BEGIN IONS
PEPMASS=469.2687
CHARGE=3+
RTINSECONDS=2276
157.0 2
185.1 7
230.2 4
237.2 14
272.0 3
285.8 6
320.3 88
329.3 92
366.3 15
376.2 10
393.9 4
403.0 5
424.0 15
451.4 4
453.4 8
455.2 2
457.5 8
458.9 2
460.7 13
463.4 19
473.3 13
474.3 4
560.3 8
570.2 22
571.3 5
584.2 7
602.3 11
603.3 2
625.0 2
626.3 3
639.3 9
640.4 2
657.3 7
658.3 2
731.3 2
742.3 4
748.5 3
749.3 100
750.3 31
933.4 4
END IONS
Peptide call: [TMT6plex]-MGPSFPSPK[TMT6plex]
Certainty: 99%
Monoisotopic mass: 1404.7841 Da
Share of listed intensity explained: 81%
Bond coverage: 5 of 8
Source protein: Nectin-2 (NECTIN2, Q92692)
Species: Homo sapiens
Order taken from the database: M1-S4
Labelled peaks: 376.2 (y1+), 473.3 (y2+), 237.2 (y2++), 560.3 (y3+), 657.3 (y4+), 329.3 (y4++), 602.3 (b4+), 749.3 (b5+), 424.0 (b6++), 933.4 (b7+), 639.3 (y4-H2O+), 320.3 (y4-H2O++), 584.2 (b4-H2O+), 731.3 (b5-H2O+), 366.3 (b5-H2O++), 463.4 (precursor-H2O+++), 474.3 (y2+ isotope), 603.3 (b4+ isotope), 640.4 (y4-H2O+ isotope), 658.3 (y4+ isotope), 750.3 (b5+ isotope)

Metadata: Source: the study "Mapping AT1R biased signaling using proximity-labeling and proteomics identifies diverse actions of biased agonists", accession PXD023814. Organism: Homo sapiens. Sample conditions: material: cells (streptavidin-enriched proximity-labeled proteins); genotype: doxycycline-inducible AT1R-APEX overexpression; extract: biotin-streptavidin enrichment; method: TMT multiplexed labeling, Orbitrap. The proteins were cleaved with trypsin. Fragmentation type: CID. Fragment masses are of low resolution, good to about 0.5 m/z.